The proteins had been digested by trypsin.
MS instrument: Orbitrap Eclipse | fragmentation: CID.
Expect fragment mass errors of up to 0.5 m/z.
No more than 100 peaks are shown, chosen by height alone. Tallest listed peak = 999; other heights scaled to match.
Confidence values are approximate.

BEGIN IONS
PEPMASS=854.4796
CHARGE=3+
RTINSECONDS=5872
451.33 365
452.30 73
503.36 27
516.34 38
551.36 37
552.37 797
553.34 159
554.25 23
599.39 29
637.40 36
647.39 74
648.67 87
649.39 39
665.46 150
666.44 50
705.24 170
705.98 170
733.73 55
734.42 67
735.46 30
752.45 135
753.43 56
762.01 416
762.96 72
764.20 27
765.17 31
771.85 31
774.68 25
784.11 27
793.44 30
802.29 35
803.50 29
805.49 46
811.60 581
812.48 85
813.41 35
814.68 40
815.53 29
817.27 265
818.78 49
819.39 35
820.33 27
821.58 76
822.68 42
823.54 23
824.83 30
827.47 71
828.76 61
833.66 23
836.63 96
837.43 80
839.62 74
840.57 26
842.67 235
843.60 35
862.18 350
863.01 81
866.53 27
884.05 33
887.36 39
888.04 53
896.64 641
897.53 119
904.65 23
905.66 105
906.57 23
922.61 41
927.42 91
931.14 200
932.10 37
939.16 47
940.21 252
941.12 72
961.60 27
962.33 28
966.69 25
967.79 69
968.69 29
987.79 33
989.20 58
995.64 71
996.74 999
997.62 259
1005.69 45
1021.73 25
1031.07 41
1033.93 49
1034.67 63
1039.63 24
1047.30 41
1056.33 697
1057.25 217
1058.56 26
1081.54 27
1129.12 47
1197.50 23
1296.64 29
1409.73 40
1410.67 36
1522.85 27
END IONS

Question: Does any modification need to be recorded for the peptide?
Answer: Yes, the peptide bears a TMTpro tag on the N-terminus, oxidation on M2 and a TMTpro tag on K18.

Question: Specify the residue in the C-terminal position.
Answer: Lysine (K)

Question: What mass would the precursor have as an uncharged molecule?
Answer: The m/z less the proton mass (1.00728), all multiplied by 3, is 2560.417 Da.

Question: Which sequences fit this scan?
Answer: (tmtpro)-EM(ox)ATISEDVIIVTSSLTK(tmtpro) (confident)

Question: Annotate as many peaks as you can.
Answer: 451.33: y1, 452.30: y1 isotope, 552.37: y2, 648.67: b9++, 665.46: y3, 666.44: y3 isotope, 705.24: b10++, 752.45: y4, 762.01: b11++, 811.60: b12++, 862.18: b13++, 866.53: b5, 896.64: b14-H2O++, 905.66: b14++, 940.21: b15-H2O++, 996.74: b16-H2O++, 1039.63: y7, 1056.33: b17++, 1197.50: b8, 1296.64: b9, 1409.73: b10, 1410.67: b10 isotope, 1522.85: b11

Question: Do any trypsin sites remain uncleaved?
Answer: No missed sites.

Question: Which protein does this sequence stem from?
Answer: Coatomer subunit gamma-2 (COPG2, Q9UBF2), residues 94 to 111.

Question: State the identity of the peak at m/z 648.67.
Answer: That's b9++ at m/z 648.67, in other words the first 9 residues (EMATISEDV), charge 2+.